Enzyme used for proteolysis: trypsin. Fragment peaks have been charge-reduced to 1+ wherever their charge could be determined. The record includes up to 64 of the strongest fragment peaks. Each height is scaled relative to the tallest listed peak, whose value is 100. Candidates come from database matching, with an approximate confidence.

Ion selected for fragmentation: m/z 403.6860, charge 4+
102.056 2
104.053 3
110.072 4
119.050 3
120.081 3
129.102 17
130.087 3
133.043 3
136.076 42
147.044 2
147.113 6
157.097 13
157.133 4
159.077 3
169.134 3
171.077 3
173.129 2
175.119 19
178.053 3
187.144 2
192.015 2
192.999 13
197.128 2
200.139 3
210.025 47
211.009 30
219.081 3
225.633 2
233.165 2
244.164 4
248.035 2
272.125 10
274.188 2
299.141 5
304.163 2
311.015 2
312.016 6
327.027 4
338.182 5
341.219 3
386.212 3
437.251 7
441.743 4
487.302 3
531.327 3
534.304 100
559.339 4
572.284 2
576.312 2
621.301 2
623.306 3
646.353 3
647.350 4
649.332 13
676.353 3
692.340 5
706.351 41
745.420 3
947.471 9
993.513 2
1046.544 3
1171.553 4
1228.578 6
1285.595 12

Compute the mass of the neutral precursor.
Subtract 1.00728 from the m/z and multiply the result by 4: 1610.715 Da.

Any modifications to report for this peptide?
Yes, record carbamidomethylation on C5.

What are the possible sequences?
  YYGGC(cam)EHVDKVER | high

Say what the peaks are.
imm(E) at 102.056, imm(H) at 110.072, imm(C(cam)) at 133.043, imm(Y) at 136.076, y1 at 175.119, a2 at 299.141, y2 at 304.163, y7^2 at 441.743, y4 at 531.327, y5 at 646.353, y6 at 745.420, y8-18 at 993.513, y9 at 1171.553, y10 at 1228.578, y11 at 1285.595

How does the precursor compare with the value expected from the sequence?
With a calculated m/z of 403.6860, the error comes to +0.1 ppm.